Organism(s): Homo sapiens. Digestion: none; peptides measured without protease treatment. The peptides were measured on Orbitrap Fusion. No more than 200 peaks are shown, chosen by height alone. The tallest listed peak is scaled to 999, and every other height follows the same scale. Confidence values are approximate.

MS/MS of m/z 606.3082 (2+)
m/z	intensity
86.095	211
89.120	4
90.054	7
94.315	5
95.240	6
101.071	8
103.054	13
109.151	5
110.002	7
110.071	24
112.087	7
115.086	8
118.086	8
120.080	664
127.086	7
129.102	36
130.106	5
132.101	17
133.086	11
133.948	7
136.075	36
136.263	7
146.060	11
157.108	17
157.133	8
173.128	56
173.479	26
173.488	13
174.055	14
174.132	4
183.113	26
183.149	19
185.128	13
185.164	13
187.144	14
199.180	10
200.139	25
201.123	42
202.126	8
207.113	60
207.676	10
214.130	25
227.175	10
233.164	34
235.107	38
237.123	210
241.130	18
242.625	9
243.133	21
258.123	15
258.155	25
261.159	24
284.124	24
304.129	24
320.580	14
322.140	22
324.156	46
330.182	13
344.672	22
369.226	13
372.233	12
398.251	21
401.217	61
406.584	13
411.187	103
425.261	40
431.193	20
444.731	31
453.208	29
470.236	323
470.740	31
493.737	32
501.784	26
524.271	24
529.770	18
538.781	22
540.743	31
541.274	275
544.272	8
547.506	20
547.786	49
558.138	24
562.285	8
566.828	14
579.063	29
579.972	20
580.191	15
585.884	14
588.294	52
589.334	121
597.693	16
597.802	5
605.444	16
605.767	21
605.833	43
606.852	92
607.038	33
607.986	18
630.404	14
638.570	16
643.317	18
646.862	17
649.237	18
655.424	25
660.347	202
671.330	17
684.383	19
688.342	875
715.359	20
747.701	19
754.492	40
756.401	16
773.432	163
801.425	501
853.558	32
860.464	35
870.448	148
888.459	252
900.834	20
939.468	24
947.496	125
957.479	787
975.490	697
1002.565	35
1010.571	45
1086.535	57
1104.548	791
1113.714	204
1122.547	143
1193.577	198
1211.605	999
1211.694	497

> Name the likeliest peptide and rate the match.
RTPDAFISSFA (confident)

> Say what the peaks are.
86.095,imm(L/I)
90.054,y1
112.087,imm(R-NH3)
120.080,imm(F)
173.128,IS-CO internal
183.113,IS-H2O internal
201.123,IS internal
202.126,IS internal+i
207.113,SF-CO internal
233.164,FI-CO internal
235.107,SF internal
237.123,y2
241.130,b2-NH3
258.155,b2
261.159,FI internal
284.124,PDA internal
304.129,SSF-H2O internal
322.140,SSF internal
324.156,y3
344.672,b6(2+)
401.217,b7(2+)
411.187,y4
431.193,PDAF internal
444.731,b8(2+)
453.208,b4-NH3
470.236,b4
524.271,y5
541.274,b5
544.272,PDAFI internal
660.347,a6
688.342,b6
773.432,a7
801.425,b7
860.464,a8
870.448,b8-H2O
888.459,b8
947.496,a9
957.479,b9-H2O
975.490,b9
1104.548,b10-H2O
1211.605,parent

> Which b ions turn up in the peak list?
b2, b4, b5, b6, b7, b8 and b9.

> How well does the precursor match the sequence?
The calculated m/z comes out at 606.3064, for an error of +3.0 ppm.

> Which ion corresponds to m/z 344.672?
The annotation at m/z 344.672 is b6(2+), which stands for the first 6 residues (RTPDAF), charge 2+.